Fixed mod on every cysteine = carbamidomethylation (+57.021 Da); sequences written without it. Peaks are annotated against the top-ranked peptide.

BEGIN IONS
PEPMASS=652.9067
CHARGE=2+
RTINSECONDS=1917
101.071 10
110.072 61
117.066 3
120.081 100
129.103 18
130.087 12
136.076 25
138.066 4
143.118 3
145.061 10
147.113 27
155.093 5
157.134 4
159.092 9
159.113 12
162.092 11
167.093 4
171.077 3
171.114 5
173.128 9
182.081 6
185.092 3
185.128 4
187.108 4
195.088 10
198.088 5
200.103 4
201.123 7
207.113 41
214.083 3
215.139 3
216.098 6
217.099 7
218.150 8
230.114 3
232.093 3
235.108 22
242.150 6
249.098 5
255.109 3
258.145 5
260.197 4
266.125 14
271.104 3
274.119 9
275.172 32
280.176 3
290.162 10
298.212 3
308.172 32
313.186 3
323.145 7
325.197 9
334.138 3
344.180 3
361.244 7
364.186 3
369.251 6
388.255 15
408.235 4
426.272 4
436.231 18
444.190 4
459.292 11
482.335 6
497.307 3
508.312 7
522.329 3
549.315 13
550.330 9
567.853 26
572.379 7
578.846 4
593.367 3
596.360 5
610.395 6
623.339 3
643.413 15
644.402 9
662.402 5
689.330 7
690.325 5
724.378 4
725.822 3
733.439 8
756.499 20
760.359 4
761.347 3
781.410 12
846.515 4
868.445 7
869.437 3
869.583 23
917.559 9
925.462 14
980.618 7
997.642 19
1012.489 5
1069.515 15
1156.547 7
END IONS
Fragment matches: 147.11 (y1 +K), 218.15 (y2 +A), 275.17 (y3 +G), 388.26 (y4 +I), 459.29 (y5 +A), 572.38 (y6 +L), 643.41 (y7 +A), 756.50 (y8 +L), 869.58 (y9 +L), 997.64 (y10 +Q), 567.85 (y11++ +H), 596.36 (y12++ +G), 171.11 (b2 +LG), 308.17 (b3 +H), 436.23 (b4 +Q), 549.32 (b5 +L), 662.40 (b6 +L), 733.44 (b7 +A), 846.52 (b8 +L), 917.56 (b9 +A), 129.10 (y1-H2O), 130.09 (y1-NH3), 201.12 (y2-NH3), 258.15 (y3-NH3), 980.62 (y10-NH3), 290.16 (b3-H2O), 143.12 (a2), 280.18 (a3), 408.24 (a4), 157.13 (internal-LA-CO), 167.09 (internal-GH-CO), 185.13 (internal-LA), 195.09 (internal-GH), 242.15 (internal-QL), 266.13 (internal-HQ), 298.21 (internal-LLA), 313.19 (internal-AIGA), 323.15 (internal-GHQ), 369.25 (internal-LALA), 426.27 (internal-QLLA), 101.07 (Imm-Q), 110.07 (Imm-H)
Peptide: LGHQLLALAIGAK (99%)
Molecular formula: C60H105N17O15; Monoisotopic mass: 1303.7976 Da; Precursor error: +1.0 ppm; Bond coverage: 12 of 12; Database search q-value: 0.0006; Protein: Multifunctional protein CAD (CAD, P27708); Location: 253-265; Neutral mass: 1303.799 Da; Specificity: one end was not made by the enzyme; Order taken from the database: none

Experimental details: Origin (species): Homo sapiens. The sample: strain: HEK293T; material: cell lysate; genotype: overexpression of Flag-tagged CAD; treatment: HSV-1 infection. Proteins were subjected to digestion with trypsin. Acquisition details: instrument Q Exactive, fragmentation HCD.